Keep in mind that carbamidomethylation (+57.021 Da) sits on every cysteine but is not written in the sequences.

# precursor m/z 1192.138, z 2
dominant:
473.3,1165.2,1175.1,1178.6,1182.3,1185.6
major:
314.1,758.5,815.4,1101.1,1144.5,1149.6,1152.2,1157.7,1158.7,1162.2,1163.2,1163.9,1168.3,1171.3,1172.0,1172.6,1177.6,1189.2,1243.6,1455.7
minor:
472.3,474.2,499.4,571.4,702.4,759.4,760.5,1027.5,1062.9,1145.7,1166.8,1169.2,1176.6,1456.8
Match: ILSMVDGVIVLVDAAEGPMPQTK
Confidence: 90%
Calculated mass: 2382.2539 Da
Matched intensity: 27%
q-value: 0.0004
Taxon: Methylorubrum extorquens
Order not fixed by the main ion series: I1-S3, M4-V8, D13-E16, G17-M19, P20-K23
Assigned peaks: 314.1: b3+; 473.3: y4+; 474.2: y4+ 13C; 758.5: y7+; 759.4: y7+ 13C; 815.4: b8+; 1027.5: b10+; 1144.5: y11+; 1145.7: y11+ 13C; 1243.6: y12+; 1455.7: y14+; 1456.8: y14+ 13C

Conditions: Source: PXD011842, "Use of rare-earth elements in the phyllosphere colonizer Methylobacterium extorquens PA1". The sample derives from Methylorubrum extorquens PA1. Conditions of this sample: strain: PA1; material: bacterial cells; setting: in planta (Arabidopsis thaliana phyllosphere). Cleavage enzyme: trypsin. The instrument was Orbitrap Fusion, and the fragmentation method was HCD. Fragment tolerance: 0.5 m/z.